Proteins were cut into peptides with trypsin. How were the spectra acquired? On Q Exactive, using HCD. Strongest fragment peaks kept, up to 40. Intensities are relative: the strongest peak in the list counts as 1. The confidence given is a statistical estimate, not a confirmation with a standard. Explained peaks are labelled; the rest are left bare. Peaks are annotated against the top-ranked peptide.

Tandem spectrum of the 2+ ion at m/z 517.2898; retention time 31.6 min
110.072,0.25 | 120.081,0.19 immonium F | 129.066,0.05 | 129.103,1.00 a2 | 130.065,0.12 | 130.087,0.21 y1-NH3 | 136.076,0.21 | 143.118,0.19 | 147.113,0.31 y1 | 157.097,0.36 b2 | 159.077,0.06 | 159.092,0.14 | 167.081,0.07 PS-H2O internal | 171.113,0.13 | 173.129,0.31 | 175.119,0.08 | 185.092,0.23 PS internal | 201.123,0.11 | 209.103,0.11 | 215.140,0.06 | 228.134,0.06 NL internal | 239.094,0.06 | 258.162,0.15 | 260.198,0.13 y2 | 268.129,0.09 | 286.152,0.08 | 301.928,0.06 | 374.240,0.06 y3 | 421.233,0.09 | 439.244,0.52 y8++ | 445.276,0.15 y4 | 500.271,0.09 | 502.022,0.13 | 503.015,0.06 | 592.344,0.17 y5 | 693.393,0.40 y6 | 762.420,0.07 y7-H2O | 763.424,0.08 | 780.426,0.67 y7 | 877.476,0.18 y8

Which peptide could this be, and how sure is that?
- GVPSTFANLK (prob. 0.99)

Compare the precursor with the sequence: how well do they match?
+4.5 ppm, based on a calculated m/z of 517.2875.